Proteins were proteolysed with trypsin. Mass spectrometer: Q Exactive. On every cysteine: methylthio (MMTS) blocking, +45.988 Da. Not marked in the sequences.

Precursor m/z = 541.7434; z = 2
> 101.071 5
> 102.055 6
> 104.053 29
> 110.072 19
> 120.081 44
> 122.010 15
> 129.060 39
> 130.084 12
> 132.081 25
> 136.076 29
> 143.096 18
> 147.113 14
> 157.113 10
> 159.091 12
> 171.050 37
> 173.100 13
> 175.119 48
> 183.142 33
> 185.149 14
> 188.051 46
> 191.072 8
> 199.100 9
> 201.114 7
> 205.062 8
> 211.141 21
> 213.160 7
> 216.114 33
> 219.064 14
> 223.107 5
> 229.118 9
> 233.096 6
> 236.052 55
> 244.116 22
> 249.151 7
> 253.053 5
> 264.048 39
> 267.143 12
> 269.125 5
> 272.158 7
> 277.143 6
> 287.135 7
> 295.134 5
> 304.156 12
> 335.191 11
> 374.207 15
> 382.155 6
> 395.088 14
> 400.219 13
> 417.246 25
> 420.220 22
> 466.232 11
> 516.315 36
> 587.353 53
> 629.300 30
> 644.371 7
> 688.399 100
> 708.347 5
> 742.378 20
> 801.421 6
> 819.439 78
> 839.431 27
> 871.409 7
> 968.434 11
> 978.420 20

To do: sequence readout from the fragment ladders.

The precursor ion (m/z 541.7434, charge 2+) has a neutral mass of 1081.472 Da.

We read the y series from the C-terminus, starting from water plus a proton (19.018):
y1 175.119: +156.101 = R
y3 417.246: +242.127 = a gap that could be E + L/I, or K + N
y4 516.315: +99.069 = V
y5 587.353: +71.038 = A
y6 688.399: +101.046 = T
y7 819.439: +131.040 = M
y8 968.434: +148.995 = C(+45.99)
Delta (MH+ - last y): 114.05 = N

b series read N-terminus first; origin at a proton (1.007):
b2 264.048: +263.041 = a gap that could be C(+45.99) + N
b3 395.088: +131.040 = M

What the steps support is NCMTAV(242.127 Da)R; they leave the rest open.

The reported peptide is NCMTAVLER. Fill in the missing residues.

LE accounts for the 242.127 gap (calc. 242.127).
Total: 1081.472 Da calculated, 1081.472 Da from the precursor.

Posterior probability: 0.99
Fragment matches: y(1) 175.119, y(3) 417.246, y(4) 516.315, y(5) 587.353, y(6) 688.399, y(7) 819.439, y(8) 968.434, b(2) 264.048, b(3) 395.088, y(2)-NH3 287.135, y(3)-NH3 400.219, a(2) 236.052, internal-VL 213.160, internal-MT 233.096, internal-TAV 272.158, imm(E) 102.055, imm(M) 104.053
Probably mixed in: GWPLYMSTK, 2+, precursor 541.77. Ions: y(1) 147.113, y(3) 335.191, y(4) 466.232, y(5) 629.300, y(6) 742.378, y(7) 839.431